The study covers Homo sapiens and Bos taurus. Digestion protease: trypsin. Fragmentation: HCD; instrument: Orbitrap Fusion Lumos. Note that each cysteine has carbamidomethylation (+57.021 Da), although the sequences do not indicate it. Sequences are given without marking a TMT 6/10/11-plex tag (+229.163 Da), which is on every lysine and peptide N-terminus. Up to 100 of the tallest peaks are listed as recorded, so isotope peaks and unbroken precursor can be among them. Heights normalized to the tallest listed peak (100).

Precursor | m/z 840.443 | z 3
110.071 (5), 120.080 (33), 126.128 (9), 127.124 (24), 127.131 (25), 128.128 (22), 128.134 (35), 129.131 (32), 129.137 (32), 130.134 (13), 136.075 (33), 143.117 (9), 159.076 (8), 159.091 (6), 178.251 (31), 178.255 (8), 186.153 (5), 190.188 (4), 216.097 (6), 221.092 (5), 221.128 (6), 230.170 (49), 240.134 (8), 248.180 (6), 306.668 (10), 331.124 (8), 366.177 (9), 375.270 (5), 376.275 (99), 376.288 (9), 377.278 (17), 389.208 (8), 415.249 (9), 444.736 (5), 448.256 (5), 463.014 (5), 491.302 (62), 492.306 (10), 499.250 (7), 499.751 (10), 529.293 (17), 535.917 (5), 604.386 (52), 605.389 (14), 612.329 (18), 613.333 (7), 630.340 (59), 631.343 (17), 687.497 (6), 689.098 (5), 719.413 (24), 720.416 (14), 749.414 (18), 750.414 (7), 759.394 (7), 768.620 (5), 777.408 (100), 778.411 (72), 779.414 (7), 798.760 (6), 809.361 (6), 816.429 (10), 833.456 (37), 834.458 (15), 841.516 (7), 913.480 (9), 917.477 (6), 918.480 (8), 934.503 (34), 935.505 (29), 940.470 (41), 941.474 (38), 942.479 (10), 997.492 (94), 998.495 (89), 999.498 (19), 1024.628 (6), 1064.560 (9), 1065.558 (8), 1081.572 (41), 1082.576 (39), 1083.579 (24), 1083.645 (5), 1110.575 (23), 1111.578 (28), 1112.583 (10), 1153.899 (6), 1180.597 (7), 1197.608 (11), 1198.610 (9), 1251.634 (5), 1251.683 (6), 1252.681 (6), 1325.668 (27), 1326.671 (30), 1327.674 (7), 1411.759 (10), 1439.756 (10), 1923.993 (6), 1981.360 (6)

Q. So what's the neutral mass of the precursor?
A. In daltons, 2518.307, from (m/z − 1.00728) × 3.

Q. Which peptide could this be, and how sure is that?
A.
1. ANNTFYGLSAGIFTNDIDK (confidence 99%)

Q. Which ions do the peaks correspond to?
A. 376.275: y1+ | 491.302: y2+ | 604.386: y3+ | 719.413: y4+ | 833.456: y5+ | 934.503: y6+ | 1081.572: y7+ | 1251.683: y9+ | 415.249: b2+ | 529.293: b3+ | 630.340: b4+ | 777.408: b5+ | 940.470: b6+ | 997.492: b7+ | 1110.575: b8+ | 1197.608: b9+ | 1325.668: b11+ | 816.429: y5-NH3+ | 917.477: y6-NH3+ | 612.329: b4-H2O+ | 759.394: b5-H2O+ | 749.414: a5+ | 1082.576: a8+ | 159.076: internal SA | 216.097: internal NT | 221.092: internal YG | 331.124: internal TND | 120.080: Imm-F | 136.075: Imm-Y | 230.170: whole tag | 126.128: reporter ion | 127.124: reporter ion | 127.131: reporter ion | 128.128: reporter ion | 128.134: reporter ion | 129.131: reporter ion | 129.137: reporter ion | 130.134: reporter ion | 377.278: y1+ 13C | 492.306: y2+ 13C | 605.389: y3+ 13C | 613.333: b4-H2O+ 13C | 631.343: b4+ 13C | 720.416: y4+ 13C | 750.414: a5+ 13C | 778.411: b5+ 13C | 779.414: b5+ 13C2 | 834.458: y5+ 13C | 935.505: y6+ 13C | 941.474: b6+ 13C | 942.479: b6+ 13C2 | 998.495: b7+ 13C | 999.498: b7+ 13C2 | 1083.579: a8+ 13C | 1111.578: b8+ 13C | 1112.583: b8+ 13C2 | 1198.610: b9+ 13C | 1252.681: y9+ 13C | 1326.671: b11+ 13C | 1327.674: b11+ 13C2

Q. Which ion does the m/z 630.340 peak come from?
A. The peak at m/z 630.340 is the ion b4+, which here means the first 4 residues (ANNT), charge 1+.

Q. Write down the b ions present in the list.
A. b2, b3, b4, b5, b6, b7, b8, b9 and b11.